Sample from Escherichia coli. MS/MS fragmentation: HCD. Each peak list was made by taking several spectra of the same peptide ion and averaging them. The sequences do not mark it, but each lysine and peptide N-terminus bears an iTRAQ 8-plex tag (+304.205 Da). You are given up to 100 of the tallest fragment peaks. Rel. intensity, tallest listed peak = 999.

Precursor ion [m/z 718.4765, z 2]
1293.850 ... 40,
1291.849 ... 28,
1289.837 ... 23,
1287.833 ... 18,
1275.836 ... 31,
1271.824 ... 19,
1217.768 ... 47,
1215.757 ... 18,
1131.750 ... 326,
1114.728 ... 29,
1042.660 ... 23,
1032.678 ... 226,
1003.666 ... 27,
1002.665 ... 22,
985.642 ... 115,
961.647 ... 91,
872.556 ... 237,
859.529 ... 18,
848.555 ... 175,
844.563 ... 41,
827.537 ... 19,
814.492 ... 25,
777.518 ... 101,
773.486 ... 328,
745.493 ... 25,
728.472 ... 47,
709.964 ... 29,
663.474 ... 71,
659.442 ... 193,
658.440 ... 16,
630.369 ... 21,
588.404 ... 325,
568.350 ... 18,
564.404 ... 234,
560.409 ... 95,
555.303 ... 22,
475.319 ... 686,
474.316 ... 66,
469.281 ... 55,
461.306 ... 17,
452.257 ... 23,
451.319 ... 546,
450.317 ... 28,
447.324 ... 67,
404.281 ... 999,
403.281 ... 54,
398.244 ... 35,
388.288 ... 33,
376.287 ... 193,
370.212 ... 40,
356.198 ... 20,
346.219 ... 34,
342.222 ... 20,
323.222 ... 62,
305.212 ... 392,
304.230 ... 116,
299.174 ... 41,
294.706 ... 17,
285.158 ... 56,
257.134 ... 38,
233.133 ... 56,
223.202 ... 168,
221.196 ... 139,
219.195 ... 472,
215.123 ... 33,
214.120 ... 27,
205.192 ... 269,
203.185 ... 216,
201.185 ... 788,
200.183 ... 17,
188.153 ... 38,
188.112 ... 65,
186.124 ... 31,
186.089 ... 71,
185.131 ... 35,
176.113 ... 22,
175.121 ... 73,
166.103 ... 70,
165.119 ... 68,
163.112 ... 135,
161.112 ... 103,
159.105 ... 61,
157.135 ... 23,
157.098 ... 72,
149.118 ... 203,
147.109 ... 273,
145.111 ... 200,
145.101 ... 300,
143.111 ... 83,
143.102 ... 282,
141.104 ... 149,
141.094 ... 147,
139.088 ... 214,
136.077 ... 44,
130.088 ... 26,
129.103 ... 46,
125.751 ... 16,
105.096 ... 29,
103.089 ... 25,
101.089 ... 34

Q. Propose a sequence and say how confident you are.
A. VAIANVLK 99%

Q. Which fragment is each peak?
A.
internal ANV	285.158
internal IAN	299.174
whole tag	305.212
internal AIAN	370.212
a1	376.287
internal IANV	398.244
b1	404.281
a2	447.324
y1	451.319
b2	475.319
a3	560.409
y2	564.404
b3	588.404
b4	659.442
y3	663.474
prec-NH3^2	709.964
a5	745.493
b5	773.486
y4	777.518
a6	844.563
y5	848.555
b6	872.556
y6	961.647
b7	985.642
y7	1032.678

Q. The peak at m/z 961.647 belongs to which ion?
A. You are looking at y6 at m/z 961.647, which corresponds to the last 6 residues (IANVLK), charge 1+.

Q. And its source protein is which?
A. Small ribosomal subunit protein uS8 (rpsH, P0A7W7), residues 34 to 41.

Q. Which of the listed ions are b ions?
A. b1, b2, b3, b4, b5, b6 and b7.

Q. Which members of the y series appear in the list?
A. y1, y2, y3, y4, y5, y6 and y7.